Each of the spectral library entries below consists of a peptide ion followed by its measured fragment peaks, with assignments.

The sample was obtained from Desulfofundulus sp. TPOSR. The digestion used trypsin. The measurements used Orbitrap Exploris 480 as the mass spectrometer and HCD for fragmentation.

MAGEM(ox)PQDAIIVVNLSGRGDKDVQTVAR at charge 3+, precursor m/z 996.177
136.248 ... 0.034
136.288 ... 0.018
136.303 ... 0.050
136.359 ... 0.031
175.091 ... 0.030 = a2
175.120 ... 0.023 = y1
187.072 ... 0.024 = internal-GE
203.086 ... 0.052 = b2
258.110 ... 0.024 = internal-AGE
260.107 ... 0.045 = b3
277.086 ... 0.031 = internal-EM(ox)
316.097 ... 0.038 = internal-GEM(ox)-H2O
334.107 ... 0.116 = internal-GEM(ox)
341.145 ... 0.027 = internal-PQD
361.155 ... 0.027 = a4
389.150 ... 0.113 = b4
405.145 ... 0.068 = internal-AGEM(ox)
444.193 ... 0.027
460.188 ... 0.048
472.187 ... 0.057 = b5-CH4SO
508.191 ... 0.022 = a5
518.176 ... 0.022 = b5-H2O
536.186 ... 0.172 = b5
673.401 ... 0.082 = y6
694.867 ... 0.024 = y13++
808.433 ... 0.049 = y15++
817.790 ... 0.095
818.769 ... 0.028
845.469 ... 0.041
857.967 ... 0.070 = y16++
861.128 ... 0.043
866.800 ... 0.071
907.501 ... 0.110 = y17++
907.811 ... 0.028
907.981 ... 0.071
916.529 ... 0.044 = y8
917.511 ... 0.025
928.818 ... 0.021 = y26+++
929.147 ... 0.044 = y26+++ M+1
929.497 ... 0.027
931.503 ... 0.024
952.494 ... 0.018 = y27+++
952.835 ... 0.037 = y27+++ M+1
964.040 ... 0.134 = y18++
969.185 ... 0.034
969.493 ... 0.030 = b19-H2O++
974.849 ... 0.125 = parent-CH4SO+++
990.507 ... 0.045 = parent-NH3+++
990.815 ... 0.040
1020.587 ... 0.100 = y19++
1056.108 ... 0.138 = y20++
1113.624 ... 0.117 = y21++
1169.135 ... 0.018 = y22-NH3++
1177.651 ... 0.051 = y22++
1196.563 ... 0.025
1217.170 ... 0.018 = y23-H2O++
1217.668 ... 0.078 = y23-NH3++
1226.175 ... 1.000 = y23++
1267.705 ... 0.035
1268.186 ... 0.043
1299.696 ... 0.077 = y24++
1361.237 ... 0.022
1392.726 ... 0.025 = y26++
1536.793 ... 0.029
Posterior probability: 0.99